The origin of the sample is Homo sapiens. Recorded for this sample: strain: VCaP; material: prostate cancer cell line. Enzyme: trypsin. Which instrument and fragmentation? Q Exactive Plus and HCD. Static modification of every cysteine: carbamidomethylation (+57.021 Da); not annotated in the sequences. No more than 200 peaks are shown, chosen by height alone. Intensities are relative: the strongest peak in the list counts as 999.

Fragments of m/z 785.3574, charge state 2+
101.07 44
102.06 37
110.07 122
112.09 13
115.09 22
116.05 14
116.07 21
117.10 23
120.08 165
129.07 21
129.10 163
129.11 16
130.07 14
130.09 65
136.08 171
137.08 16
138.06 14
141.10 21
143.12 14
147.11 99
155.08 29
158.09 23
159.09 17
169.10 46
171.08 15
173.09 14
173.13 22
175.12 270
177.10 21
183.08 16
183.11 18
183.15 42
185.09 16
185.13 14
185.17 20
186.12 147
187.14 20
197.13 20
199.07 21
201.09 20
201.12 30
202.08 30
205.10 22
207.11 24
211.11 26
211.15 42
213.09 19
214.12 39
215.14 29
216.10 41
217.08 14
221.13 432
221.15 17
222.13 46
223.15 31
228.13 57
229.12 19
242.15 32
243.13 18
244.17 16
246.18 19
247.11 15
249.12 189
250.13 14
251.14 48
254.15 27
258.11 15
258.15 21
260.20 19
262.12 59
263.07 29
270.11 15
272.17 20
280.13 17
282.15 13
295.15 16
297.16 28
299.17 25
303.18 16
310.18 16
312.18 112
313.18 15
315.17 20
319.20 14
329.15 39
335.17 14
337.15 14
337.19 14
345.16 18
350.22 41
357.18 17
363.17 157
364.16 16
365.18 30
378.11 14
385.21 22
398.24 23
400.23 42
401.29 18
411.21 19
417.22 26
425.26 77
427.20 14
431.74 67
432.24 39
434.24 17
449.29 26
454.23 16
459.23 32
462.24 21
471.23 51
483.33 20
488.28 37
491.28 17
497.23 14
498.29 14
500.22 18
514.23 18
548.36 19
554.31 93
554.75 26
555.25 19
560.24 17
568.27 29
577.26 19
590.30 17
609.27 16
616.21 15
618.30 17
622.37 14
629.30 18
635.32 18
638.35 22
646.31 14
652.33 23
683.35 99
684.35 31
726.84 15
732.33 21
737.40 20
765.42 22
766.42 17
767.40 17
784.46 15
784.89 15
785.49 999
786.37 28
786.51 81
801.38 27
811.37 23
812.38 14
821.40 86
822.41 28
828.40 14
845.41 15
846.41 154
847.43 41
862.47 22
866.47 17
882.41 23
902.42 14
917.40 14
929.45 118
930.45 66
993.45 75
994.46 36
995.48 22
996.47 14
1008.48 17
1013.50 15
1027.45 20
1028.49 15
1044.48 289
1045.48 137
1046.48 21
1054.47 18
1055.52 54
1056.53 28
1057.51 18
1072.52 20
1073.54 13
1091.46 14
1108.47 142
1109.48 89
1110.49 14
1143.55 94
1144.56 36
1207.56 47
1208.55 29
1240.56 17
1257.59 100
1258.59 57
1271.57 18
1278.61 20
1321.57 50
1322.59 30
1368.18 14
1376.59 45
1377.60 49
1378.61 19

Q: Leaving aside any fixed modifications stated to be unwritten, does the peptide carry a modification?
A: Yes, the peptide has oxidation on M6.

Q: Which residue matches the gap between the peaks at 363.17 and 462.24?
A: The gap is 99.07, which matches valine (V), residue mass 99.07.

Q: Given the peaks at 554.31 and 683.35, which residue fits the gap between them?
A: The gap amounts to 129.04; the matching residue is glutamate (E) at residue mass 129.04.

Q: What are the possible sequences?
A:
#1 TFNVDM(ox)YEEIHR | 0.99

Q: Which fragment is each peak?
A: a(2) = 221.13 | y(8)-CH4SO = 1044.48 | y(1) = 175.12 | b(2) = 249.12 | Y immonium = 136.08 | F immonium = 120.08 | b(3) = 363.17 | y(6) = 846.41 | int. NV-CO = 186.12 | y(8) = 1108.47 | y(8)-CH4SO M+1 = 1045.48 | H immonium = 110.07 | y(7)-CH4SO = 929.45 | y(2) = 312.18 | y(10)-CH4SO = 1257.59 | y(5) = 683.35 | y(9)-CH4SO = 1143.55 | y(4) = 554.31 | y(8) M+1 = 1109.48 | y(3) = 425.26 | y(7) = 993.45 | y(7)-CH4SO M+1 = 930.45 | int. FN = 262.12 | y(10)-CH4SO M+1 = 1258.59 | y(10) = 1321.57 | b(11)-H2O = 1377.60 | a(2) M+1 = 222.13 | int. NVD = 329.15 | int. NV = 214.12 | E immonium = 102.06 | y(9)-CH4SO M+1 = 1144.56 | y(5) M+1 = 684.35 | int. EI-CO = 215.14 | int. DM(ox) = 263.07 | y(8)²⁺ = 554.75 | y(1)-NH3 = 158.09 | y(8)-CH4SO M+2 = 1046.48 | b(4) = 462.24 | b(11)-H2O M+1 = 1378.61 | y(8)²⁺ M+1 = 555.25 | b(5) = 577.26 | b(3)-H2O = 345.16 | int. EI = 243.13 | a(4) = 434.24 | b(5)-NH3 = 560.24 | Y immonium M+1 = 137.08 | y(2)-NH3 = 295.15 | y(2) M+1 = 313.18 | y(7)²⁺ = 497.23 | y(8) M+2 = 1110.49 | y(6)-H2O = 828.40 | y(8)-NH3 = 1091.46 | a(3) = 335.17 | b(2) M+1 = 250.13 | R-NH3 immonium = 112.09

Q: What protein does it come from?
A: COP9 signalosome complex subunit 1 (GPS1, Q13098), residues 85 to 96.

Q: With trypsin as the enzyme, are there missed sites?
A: The peptide contains none.

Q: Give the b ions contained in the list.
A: b2, b3, b4 and b5.